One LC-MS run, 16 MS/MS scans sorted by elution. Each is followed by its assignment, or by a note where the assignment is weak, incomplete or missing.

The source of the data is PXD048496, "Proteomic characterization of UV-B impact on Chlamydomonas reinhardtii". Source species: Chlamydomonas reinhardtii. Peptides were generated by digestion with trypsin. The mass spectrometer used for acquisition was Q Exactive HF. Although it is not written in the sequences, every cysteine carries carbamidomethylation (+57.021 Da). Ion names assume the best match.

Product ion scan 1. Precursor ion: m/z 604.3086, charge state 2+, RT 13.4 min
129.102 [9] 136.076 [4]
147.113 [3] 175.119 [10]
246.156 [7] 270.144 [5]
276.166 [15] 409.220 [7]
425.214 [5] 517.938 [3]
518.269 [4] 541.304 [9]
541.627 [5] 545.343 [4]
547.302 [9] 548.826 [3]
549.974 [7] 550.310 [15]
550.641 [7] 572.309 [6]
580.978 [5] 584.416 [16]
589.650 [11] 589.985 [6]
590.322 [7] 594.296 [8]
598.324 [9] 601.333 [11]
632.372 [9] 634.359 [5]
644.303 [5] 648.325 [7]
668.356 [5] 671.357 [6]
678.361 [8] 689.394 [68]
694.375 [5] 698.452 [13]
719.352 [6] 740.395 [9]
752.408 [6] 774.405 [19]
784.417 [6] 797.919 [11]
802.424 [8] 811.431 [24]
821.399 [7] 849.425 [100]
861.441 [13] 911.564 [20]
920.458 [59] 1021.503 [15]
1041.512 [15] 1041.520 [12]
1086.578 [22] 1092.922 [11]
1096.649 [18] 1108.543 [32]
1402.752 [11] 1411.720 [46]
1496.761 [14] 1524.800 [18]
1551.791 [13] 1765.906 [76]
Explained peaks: {"y1+": 175.119, "y2+": 246.156, "y5+": 545.343, "y6+": 632.372, "y7+": 689.394, "y8+": 849.425, "y8++": 425.214, "y9+": 920.458, "y10+": 1021.503, "y11+": 1108.543, "b3-H2O+": 270.144}
Best candidate: VSTACGSSVLAR
Conf.: 99%
Runners-up: none
Observed mass: 1206.603 Da

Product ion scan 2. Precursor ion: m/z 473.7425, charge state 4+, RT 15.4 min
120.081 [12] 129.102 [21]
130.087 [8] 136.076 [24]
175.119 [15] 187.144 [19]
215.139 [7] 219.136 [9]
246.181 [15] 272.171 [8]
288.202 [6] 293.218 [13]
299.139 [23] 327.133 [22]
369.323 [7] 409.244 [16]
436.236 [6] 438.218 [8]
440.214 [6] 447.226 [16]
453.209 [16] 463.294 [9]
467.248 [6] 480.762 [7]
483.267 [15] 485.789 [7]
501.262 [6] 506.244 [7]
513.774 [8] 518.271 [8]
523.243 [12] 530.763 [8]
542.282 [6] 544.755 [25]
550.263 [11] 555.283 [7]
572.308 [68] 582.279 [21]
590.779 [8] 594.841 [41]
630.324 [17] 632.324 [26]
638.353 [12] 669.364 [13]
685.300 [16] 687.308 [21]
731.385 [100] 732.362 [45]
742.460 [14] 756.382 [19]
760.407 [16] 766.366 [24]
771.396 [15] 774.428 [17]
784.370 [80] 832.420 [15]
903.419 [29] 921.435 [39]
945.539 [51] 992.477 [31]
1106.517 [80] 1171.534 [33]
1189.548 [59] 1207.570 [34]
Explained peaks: {"y2+": 246.181, "y3+": 409.244, "y4+": 572.308, "b6+": 685.300, "b7+": 784.370, "b8+": 921.435, "b9+": 992.477, "b10+": 1106.517, "b11+": 1207.570, "y1-H2O+": 129.102, "y1-NH3+": 130.087, "y4-NH3+": 555.283, "b4-H2O+": 436.236, "b7-H2O+": 766.366, "b8-H2O+": 903.419, "b10-H2O++": 544.755, "b11-H2O+": 1189.548, "a7+": 756.382, "internal-TL-CO": 187.144, "internal-TL": 215.139, "internal-YY-CO": 299.139, "internal-YY": 327.133, "internal-LYY": 440.214, "Y immonium": 136.076}
Best candidate: ERPACAVHANTLYYVK
Conf.: 99%
Runners-up: none
Observed mass: 1890.941 Da

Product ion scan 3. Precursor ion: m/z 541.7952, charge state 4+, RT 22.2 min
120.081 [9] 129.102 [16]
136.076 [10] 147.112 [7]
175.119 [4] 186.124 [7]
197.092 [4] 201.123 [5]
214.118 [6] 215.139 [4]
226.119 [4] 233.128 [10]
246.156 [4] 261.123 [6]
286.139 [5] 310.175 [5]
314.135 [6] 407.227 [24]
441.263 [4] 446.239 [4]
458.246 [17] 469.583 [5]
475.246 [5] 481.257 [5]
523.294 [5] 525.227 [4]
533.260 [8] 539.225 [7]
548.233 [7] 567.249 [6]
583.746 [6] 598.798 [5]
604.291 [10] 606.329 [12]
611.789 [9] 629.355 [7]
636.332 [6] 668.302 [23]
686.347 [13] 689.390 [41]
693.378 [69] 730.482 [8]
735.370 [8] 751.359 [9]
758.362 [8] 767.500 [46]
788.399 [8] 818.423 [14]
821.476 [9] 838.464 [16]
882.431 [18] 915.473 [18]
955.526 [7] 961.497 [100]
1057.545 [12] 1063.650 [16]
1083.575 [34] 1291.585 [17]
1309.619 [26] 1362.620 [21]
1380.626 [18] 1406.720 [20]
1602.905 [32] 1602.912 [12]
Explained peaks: {"y1+": 175.119, "y7+": 693.378, "y8+": 821.476, "y15+": 1602.905, "F immonium": 120.081}
Best candidate: NSVNFPQTVLDKKPGHIGGR
Conf.: 85%
Runners-up: none of these (15%)
Observed mass: 2163.152 Da

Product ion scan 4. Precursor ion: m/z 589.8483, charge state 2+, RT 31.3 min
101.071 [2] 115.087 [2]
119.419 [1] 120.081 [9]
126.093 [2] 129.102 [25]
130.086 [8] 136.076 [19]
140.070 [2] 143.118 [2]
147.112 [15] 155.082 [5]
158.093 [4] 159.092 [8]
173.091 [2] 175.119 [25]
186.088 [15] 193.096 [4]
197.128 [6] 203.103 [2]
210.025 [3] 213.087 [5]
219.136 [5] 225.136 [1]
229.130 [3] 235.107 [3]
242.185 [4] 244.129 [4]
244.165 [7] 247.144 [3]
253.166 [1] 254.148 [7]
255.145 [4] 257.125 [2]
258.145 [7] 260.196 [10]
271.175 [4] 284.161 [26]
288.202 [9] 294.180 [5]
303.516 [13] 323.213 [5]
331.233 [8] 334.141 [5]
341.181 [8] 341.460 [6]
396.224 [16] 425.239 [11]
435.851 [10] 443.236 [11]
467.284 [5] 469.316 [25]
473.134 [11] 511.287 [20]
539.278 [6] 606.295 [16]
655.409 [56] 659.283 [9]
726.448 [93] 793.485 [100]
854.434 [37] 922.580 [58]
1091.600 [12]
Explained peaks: {"y1+": 147.112, "y2+": 260.196, "y6+": 655.409, "y7+": 726.448, "y9+": 922.580, "b3+": 186.088, "b4+": 257.125, "y1-H2O+": 129.102, "y1-NH3+": 130.086, "y2-H2O+": 242.185, "a2+": 101.071, "a3+": 158.093, "a4+": 229.130, "internal-PANL": 396.224}
Best candidate: GAGAPVAPANLLK
Conf.: 99%
Runners-up: none
Observed mass: 1177.682 Da

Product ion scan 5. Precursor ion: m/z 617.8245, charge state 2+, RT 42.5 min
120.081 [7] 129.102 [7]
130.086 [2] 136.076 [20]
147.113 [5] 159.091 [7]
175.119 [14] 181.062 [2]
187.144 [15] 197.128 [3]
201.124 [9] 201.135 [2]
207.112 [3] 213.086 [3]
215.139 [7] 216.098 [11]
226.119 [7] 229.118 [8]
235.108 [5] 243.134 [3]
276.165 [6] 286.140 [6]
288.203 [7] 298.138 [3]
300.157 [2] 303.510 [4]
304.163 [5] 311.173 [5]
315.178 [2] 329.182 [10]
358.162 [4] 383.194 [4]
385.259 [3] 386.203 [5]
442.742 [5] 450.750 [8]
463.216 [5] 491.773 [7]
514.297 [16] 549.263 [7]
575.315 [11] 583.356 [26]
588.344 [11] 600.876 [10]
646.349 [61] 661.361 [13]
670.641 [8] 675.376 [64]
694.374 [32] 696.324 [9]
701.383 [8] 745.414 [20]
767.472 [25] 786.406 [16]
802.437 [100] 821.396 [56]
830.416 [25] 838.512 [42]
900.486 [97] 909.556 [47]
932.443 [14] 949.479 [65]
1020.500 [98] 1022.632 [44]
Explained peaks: {"y1+": 175.119, "y2+": 304.163, "y5+": 575.315, "y6+": 646.349, "y7+": 745.414, "y8+": 802.437, "b3+": 286.140, "F immonium": 120.081}
Best candidate: LGDFGVAASLER
Conf.: 98%
Runners-up: none
Observed mass: 1233.634 Da

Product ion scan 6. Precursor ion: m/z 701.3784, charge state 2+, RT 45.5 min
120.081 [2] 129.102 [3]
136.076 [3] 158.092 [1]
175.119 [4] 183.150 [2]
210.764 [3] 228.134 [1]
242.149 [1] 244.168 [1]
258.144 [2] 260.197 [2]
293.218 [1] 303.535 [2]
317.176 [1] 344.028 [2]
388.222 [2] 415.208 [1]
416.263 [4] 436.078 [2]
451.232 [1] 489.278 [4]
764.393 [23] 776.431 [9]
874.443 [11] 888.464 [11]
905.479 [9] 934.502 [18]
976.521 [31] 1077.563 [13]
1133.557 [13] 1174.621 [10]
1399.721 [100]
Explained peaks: {"y1+": 175.119, "y8+": 776.431, "y9+": 905.479, "y10+": 976.521, "y11+": 1077.563, "y12+": 1174.621, "b2+": 228.134, "y1-NH3+": 158.092, "y9-NH3+": 888.464, "internal-GAL": 242.149, "F immonium": 120.081}
Best candidate: LNPTAEGALFAAAR
Conf.: 90%
Runners-up: none
Observed mass: 1400.742 Da

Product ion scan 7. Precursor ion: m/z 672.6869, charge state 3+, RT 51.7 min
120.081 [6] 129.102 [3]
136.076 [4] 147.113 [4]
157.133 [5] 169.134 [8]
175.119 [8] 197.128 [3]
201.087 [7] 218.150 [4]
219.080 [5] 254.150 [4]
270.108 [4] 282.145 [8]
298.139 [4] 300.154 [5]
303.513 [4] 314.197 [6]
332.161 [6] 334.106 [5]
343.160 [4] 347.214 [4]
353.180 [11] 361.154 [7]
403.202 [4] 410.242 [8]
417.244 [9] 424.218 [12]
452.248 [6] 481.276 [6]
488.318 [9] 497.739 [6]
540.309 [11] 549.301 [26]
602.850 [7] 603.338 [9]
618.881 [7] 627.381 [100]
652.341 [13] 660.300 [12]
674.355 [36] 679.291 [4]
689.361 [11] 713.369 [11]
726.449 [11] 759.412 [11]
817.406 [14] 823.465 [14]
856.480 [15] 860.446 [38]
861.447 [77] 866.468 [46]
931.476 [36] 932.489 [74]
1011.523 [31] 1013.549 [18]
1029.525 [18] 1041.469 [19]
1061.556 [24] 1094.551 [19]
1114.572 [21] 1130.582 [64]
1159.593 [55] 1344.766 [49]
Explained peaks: {"y1+": 147.113, "y2+": 218.150, "y4+": 417.244, "y6+": 627.381, "y6++": 314.197, "y7+": 726.449, "y10+": 1013.549, "b2+": 201.087, "b3+": 300.154, "b7+": 660.300, "y1-H2O+": 129.102, "b3-H2O+": 282.145, "b4-H2O+": 353.180, "b5-H2O+": 424.218, "F immonium": 120.081}
Best candidate: EAVAAAM(ox)PVFGTEVPLAQAK
Conf.: 90%
Runners-up: none
Observed mass: 2015.039 Da
Likely also present: AIM(ox)ADLYPSFAK (2+, m/z 671.84): b3+ 332.161, b4+ 403.202, y4+ 452.248, y5+ 549.301

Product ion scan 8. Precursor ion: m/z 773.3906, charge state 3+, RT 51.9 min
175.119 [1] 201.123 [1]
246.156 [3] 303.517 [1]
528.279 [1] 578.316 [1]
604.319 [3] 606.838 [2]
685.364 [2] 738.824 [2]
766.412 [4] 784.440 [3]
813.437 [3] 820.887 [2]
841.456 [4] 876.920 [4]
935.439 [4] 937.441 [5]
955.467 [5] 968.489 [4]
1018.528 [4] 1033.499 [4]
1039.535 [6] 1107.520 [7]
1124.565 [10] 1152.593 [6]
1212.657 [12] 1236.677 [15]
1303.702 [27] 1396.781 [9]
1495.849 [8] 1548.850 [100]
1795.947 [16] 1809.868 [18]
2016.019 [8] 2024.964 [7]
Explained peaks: {"y11+": 1212.657, "y11++": 606.838, "y13+": 1396.781, "y14+": 1495.849, "y17+": 1795.947, "y19+": 2016.019, "y6-NH3+": 685.364, "y15-H2O+": 1548.850}
Best candidate: GGSTGYDNAVALPARADAEELLK
Conf.: 60%
Runners-up: none of these (40%)
Observed mass: 2317.150 Da

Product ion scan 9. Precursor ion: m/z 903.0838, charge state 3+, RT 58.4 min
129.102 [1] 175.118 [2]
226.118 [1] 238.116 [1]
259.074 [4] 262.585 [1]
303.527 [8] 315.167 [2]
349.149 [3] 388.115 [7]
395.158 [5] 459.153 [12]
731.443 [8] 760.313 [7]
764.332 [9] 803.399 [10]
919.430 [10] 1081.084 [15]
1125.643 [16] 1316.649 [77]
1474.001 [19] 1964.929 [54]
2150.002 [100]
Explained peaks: {"y6+": 731.443, "y13++": 803.399, "y16+": 1964.929, "y18+": 2150.002, "b2+": 259.074, "b3+": 388.115, "b4+": 459.153, "y1-H2O+": 129.102, "internal-QP": 226.118}
Best candidate: (pyro)-QM(ox)EAVGQPFDREDMLDDVRETVK
Conf.: 90%
Runners-up: none
Observed mass: 2706.230 Da

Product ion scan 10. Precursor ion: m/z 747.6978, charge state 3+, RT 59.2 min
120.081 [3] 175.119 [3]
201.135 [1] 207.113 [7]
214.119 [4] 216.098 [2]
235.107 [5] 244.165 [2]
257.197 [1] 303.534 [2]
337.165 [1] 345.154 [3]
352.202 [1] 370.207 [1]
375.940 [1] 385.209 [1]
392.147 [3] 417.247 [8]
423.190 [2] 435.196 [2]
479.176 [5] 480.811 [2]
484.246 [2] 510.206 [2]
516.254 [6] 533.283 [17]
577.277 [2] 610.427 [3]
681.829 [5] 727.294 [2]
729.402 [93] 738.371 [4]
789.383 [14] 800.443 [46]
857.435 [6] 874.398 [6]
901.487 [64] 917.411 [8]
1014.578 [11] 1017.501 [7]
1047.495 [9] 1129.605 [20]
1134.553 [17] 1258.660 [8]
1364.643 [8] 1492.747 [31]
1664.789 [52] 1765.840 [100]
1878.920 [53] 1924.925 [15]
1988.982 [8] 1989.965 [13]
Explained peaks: {"y1+": 175.119, "y3+": 417.247, "y9+": 1134.553, "y11++": 681.829, "y13++": 789.383, "y14+": 1664.789, "y15+": 1765.840, "y16+": 1878.920, "b2+": 235.107, "y7-NH3+": 917.411, "y17-H2O+": 1988.982, "y17-NH3+": 1989.965, "b3-H2O+": 345.154, "a2+": 207.113, "internal-SQ": 216.098, "F immonium": 120.081}
Best candidate: FSQLTSSQLDTVMRDDLER
Conf.: 99%
Runners-up: none
Observed mass: 2240.072 Da
Likely also present: SFEDLTAPVPNFR (2+, m/z 746.88): b4+ 479.176, y4+ 533.283, y6+ 729.402, y7+ 800.443, y8+ 901.487, y9+ 1014.578, y10+ 1129.605

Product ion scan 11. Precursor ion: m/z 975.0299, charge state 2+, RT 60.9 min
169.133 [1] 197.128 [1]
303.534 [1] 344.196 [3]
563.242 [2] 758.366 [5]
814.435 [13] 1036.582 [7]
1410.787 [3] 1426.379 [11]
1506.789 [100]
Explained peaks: {"y7+": 814.435, "y13+": 1506.789, "b3+": 344.196, "internal-VP-CO": 169.133, "internal-VP": 197.128}
Best candidate: FVPVPPEQLQPTNVLDR
Conf.: 60%
Runners-up: none of these (40%)
Observed mass: 1948.045 Da

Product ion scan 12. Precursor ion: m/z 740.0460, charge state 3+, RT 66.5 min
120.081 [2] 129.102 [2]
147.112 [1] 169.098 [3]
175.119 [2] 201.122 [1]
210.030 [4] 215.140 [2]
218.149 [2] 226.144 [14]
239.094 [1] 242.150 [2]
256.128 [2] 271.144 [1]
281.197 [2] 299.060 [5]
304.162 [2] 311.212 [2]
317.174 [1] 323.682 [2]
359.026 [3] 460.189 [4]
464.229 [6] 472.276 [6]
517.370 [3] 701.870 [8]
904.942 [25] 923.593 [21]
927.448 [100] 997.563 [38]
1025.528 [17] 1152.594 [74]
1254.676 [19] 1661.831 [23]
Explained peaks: {"y1+": 175.119, "y2+": 304.162, "y9+": 927.448, "y9++": 464.229, "y11+": 1152.594, "y16+": 1661.831, "y17++": 904.942, "y20++": 1025.528, "b2+": 169.098, "internal-AGL": 242.150, "internal-GPT": 256.128, "F immonium": 120.081}
Best candidate: APAGLFGGFFTPKPAGPTAEER
Conf.: 90%
Runners-up: none
Observed mass: 2217.116 Da

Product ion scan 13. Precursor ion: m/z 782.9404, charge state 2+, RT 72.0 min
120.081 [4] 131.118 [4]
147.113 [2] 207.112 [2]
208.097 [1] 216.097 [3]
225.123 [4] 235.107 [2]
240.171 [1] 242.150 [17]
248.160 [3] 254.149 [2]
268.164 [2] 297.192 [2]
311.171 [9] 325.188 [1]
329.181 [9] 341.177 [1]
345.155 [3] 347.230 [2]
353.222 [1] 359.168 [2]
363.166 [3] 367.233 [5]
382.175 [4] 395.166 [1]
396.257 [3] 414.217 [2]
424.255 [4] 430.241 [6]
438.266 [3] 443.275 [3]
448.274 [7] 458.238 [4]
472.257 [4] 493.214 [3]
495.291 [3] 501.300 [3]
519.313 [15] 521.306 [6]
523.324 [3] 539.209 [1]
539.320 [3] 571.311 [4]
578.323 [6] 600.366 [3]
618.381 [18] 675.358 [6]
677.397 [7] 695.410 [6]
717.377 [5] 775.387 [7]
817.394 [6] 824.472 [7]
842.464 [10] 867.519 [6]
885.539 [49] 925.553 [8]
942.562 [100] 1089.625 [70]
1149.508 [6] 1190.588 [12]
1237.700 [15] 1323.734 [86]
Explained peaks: {"y1+": 147.113, "y2+": 248.160, "y3+": 347.230, "y4+": 448.274, "y5+": 519.313, "y6+": 618.381, "y9+": 885.539, "y9++": 443.275, "y10+": 942.562, "y11+": 1089.625, "y13+": 1323.734, "b2+": 242.150, "b3+": 329.181, "y5-H2O+": 501.300, "y6-H2O+": 600.366, "b2-NH3+": 225.123, "b3-H2O+": 311.171, "b4-H2O+": 458.238, "b8-NH3+": 817.394, "internal-SF-CO": 207.112, "internal-QS": 216.097, "internal-SF": 235.107, "internal-PGI": 268.164, "internal-GPGI": 325.188, "internal-QSF-H2O": 345.155, "internal-FGPG": 359.168, "internal-QSF": 363.166, "internal-PGIV": 367.233, "internal-SFF": 382.175, "internal-PGIVAT": 539.320, "F immonium": 120.081}
Best candidate: IQSFFGPGIVATVTK
Conf.: 99%
Runners-up: none
Observed mass: 1563.866 Da

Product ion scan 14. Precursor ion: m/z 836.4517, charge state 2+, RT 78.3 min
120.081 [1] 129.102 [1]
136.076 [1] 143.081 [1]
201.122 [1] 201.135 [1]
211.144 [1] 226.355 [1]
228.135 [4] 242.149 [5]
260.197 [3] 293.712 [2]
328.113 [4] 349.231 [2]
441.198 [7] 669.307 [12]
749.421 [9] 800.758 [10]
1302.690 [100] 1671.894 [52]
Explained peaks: {"y2+": 260.197, "y6+": 749.421, "y11+": 1302.690, "b2+": 143.081, "b3+": 242.149, "y1-H2O+": 129.102, "parent+": 1671.894, "internal-VQ": 228.135, "internal-PDD": 328.113, "internal-PDDL": 441.198, "internal-PDDLID": 669.307, "F immonium": 120.081}
Best candidate: AAVQPDDLIDFQVLK
Conf.: 90%
Runners-up: none
Observed mass: 1670.889 Da

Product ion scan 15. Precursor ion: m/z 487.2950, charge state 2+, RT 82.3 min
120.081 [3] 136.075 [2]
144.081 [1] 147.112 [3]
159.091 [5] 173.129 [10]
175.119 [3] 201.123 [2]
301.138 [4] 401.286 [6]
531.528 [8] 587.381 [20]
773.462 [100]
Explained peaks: {"y1+": 175.119, "y3+": 401.286, "y5+": 587.381, "y6+": 773.462, "b2+": 201.123, "a2+": 173.129, "W immonium": 159.091}
Best candidate: SIWSVLLR
Conf.: 99%
Runners-up: none
Observed mass: 972.575 Da

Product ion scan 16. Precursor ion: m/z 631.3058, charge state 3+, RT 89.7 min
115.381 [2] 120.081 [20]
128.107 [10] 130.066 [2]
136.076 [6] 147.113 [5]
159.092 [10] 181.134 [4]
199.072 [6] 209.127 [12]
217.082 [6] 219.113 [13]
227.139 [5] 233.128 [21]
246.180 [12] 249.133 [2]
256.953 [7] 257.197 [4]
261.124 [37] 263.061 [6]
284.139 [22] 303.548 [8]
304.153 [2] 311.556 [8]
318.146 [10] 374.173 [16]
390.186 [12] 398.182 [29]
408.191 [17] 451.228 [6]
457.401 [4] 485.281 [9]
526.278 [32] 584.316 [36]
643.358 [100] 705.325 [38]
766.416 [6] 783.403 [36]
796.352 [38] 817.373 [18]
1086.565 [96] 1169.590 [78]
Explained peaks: {"y2+": 246.180, "y5+": 643.358, "y9+": 1169.590, "b2+": 217.082, "b2-H2O+": 199.072, "b6-H2O+": 705.325, "internal-PWN": 398.182, "internal-PYF": 408.191, "internal-PWNK": 526.278, "F immonium": 120.081, "Y immonium": 136.076, "W immonium": 159.092}
Best candidate: ESVPYFPWNEPWNKV
Conf.: 90%
Runners-up: none
Observed mass: 1890.896 Da